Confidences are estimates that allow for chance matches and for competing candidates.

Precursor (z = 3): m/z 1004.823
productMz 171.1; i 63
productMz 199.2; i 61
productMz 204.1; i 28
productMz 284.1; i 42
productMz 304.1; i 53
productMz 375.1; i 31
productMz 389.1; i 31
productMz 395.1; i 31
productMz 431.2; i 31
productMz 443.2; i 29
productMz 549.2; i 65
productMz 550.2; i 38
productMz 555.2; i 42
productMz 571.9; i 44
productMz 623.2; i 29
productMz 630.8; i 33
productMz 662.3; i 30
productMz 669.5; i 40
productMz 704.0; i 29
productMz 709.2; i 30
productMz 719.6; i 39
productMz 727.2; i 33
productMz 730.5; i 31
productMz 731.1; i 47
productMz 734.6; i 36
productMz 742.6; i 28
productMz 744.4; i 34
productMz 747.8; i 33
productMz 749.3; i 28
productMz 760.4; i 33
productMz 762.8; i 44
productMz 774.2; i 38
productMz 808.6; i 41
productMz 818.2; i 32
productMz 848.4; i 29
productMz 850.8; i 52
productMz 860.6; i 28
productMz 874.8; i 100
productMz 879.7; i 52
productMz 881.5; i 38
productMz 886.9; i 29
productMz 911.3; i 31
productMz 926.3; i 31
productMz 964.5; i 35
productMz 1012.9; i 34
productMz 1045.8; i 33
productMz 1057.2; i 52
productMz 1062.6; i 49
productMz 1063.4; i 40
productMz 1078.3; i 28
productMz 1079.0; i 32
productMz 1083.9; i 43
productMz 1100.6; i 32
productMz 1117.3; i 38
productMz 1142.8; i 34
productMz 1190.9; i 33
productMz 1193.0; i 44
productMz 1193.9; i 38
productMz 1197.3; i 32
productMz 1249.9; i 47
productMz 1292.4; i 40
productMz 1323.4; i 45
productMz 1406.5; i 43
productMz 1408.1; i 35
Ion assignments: 549.2 = y(5), 171.1 = a(2), 199.2 = b(2), 1057.2 = y(20)^2, 1062.6 = y(10), 1249.9 = y(24)^2, 1193.0 = y(23)^2, 1083.9 = b(21)^2, 1408.1 = y(27)^2, 662.3 = y(6), 204.1 = y(2), 742.6 = y(21)^3
Best hit: VVDSLDSAIAHINNYGSGHTDAIITEDGK [0.90]
Modified residues: none; Explained intensity: 22%; Bonds covered: 10 of 28; From protein: Gamma-glutamyl phosphate reductase (proA, Q112S1); Protein positions: 321-349; Protein's organism: Trichodesmium erythraeum; Measured neutral mass: 3011.447 Da

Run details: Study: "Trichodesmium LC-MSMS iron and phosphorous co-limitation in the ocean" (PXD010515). The sample was sourced from Trichodesmium erythraeum IMS101. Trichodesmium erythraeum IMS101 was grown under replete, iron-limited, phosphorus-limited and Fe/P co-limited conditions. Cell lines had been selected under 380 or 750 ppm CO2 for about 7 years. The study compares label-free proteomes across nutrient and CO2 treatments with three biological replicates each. Conditions of this sample: strain: IMS101. Digestion enzyme: trypsin. Analysis was carried out on Orbitrap Fusion. Fragment masses are of low resolution, good to about 0.5 m/z.